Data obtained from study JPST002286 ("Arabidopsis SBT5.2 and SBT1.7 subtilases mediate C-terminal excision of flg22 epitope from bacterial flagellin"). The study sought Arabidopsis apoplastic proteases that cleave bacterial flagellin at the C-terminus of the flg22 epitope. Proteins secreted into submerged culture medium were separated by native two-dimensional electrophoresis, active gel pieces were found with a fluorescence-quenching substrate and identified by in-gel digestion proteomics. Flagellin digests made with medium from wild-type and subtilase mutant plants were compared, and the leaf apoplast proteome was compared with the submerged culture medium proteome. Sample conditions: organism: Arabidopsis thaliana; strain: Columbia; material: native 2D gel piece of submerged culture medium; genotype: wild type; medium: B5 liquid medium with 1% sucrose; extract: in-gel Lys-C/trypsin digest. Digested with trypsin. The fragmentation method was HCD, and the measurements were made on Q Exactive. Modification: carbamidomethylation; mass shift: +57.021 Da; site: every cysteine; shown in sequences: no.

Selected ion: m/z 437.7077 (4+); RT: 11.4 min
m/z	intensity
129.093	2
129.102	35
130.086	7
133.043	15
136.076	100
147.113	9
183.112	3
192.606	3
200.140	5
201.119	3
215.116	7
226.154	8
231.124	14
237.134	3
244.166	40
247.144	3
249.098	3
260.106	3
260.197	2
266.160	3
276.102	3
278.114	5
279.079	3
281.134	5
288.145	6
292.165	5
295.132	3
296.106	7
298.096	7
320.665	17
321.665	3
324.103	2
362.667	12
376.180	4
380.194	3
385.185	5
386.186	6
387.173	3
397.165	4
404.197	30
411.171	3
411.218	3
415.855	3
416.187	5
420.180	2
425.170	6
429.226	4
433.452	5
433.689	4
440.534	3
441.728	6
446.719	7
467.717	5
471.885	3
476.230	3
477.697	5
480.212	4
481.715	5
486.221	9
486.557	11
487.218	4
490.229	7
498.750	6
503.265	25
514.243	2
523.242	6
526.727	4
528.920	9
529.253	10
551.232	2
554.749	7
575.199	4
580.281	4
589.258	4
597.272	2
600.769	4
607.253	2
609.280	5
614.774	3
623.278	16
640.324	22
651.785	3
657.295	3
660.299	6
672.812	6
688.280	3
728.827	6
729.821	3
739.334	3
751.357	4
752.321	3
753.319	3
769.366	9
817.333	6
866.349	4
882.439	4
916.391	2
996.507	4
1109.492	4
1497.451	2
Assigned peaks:
| m/z | ion |
|---|---|
| 147.113 | y1 |
| 244.166 | y2 |
| 404.197 | y3 |
| 503.265 | y4 |
| 640.324 | y5 |
| 320.665 | y5²⁺ |
| 769.366 | y6 |
| 385.185 | y6²⁺ |
| 441.728 | y7²⁺ |
| 498.750 | y8²⁺ |
| 580.281 | y9²⁺ |
| 660.299 | y10²⁺ |
| 440.534 | y10³⁺ |
| 728.827 | y11²⁺ |
| 486.221 | y11³⁺ |
| 528.920 | y12³⁺ |
| 292.165 | b2 |
| 429.226 | b3 |
| 215.116 | b3²⁺ |
| 589.258 | b4 |
| 295.132 | b4²⁺ |
| 752.321 | b5 |
| 433.689 | b6²⁺ |
| 490.229 | b7²⁺ |
| 554.749 | b8²⁺ |
| 623.278 | b9²⁺ |
| 415.855 | b9³⁺ |
| 672.812 | b10²⁺ |
| 129.102 | y1-H2O |
| 130.086 | y1-NH3 |
| 226.154 | y2-H2O |
| 386.186 | y3-H2O |
| 387.173 | y3-NH3 |
| 751.357 | y6-H2O |
| 376.180 | y6-H2O²⁺ |
| 651.785 | y10-NH3²⁺ |
| 411.218 | b3-H2O |
| 425.170 | b6-NH3²⁺ |
| 481.715 | b7-NH3²⁺ |
| 433.452 | prec-NH3⁴⁺ |
| 237.134 | int HV |
| 260.106 | int VC |
| 266.160 | int KH |
| 278.114 | int YN |
| 296.106 | int CY-CO |
| 298.096 | int HC |
| 324.103 | int CY |
| 380.194 | int LEH |
| 397.165 | int HVC |
| 551.232 | int CYNL |
| 133.043 | imm C(cam) |
| 136.076 | imm Y |
| 486.557 | y11³⁺ 13C |
| 529.253 | y12³⁺ 13C |
Leading candidate: YKHCYNLEHVCPK [99%]
Modified residues: only the fixed ones
Elemental formula: C77H114N22O21S2
Theoretical neutral mass: 1746.7970 Da
Intensity explained: 75%
Bonds covered: 12 of 12
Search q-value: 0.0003
Order not shown by the fragments: none